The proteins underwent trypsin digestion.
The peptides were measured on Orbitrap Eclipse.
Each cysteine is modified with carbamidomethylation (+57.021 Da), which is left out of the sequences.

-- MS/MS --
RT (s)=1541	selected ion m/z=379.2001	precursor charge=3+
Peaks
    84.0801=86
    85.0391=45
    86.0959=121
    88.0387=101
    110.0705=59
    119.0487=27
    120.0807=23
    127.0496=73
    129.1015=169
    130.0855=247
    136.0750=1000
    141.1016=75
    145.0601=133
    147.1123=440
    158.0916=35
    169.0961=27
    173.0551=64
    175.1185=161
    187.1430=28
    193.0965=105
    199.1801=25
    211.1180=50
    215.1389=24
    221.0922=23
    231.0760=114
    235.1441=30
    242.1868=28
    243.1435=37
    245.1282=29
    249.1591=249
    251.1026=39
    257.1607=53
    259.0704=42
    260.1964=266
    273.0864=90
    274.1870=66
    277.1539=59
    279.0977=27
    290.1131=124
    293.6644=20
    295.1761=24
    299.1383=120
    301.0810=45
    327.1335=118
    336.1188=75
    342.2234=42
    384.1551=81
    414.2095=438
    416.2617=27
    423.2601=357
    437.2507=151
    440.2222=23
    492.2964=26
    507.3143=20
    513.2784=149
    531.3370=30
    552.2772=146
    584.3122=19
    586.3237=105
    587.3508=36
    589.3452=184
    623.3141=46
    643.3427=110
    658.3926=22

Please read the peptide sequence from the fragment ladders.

Neutral precursor mass: 1134.578 Da, from m/z 379.2001 at charge 3+.

Here is the y series, read from the C-terminus and starting from water plus a proton (19.018):
y1 175.1185: +156.1007 = R
y2 274.1870: +99.0685 = V
y3 437.2507: +163.0637 = Y
y4 552.2772: +115.0265 = D
y5 623.3141: +71.0369 = A
Delta mass, final y ion to intact peptide (MH+): 512.27 = unidentified residues

In the b series, reading runs from the N-terminus and begins at a proton (1.007):
b? 414.2095: +413.2022 = unidentified residues
b? 513.2784: +99.0689 = V
b? 584.3122: +71.0338 = A

Result: (413.2022 Da)VADYVR, incomplete where a mass is shown.

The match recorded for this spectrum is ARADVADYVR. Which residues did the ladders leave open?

ARAD accounts for the 413.2022 gap (calc. 413.202).
Peptide mass: 1134.578 Da (calculated).

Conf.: 99%
Peak annotations:
m/z 88.04: immonium D
m/z 136.08: immonium Y
m/z 158.09: y_1-NH3
m/z 175.12: y_1
m/z 211.12: b_2-NH3
m/z 257.16: y_2-NH3
m/z 274.19: y_2
m/z 414.21: b_4
m/z 437.25: y_3
m/z 513.28: b_5
m/z 552.28: y_4
m/z 584.31: b_6
m/z 623.31: y_5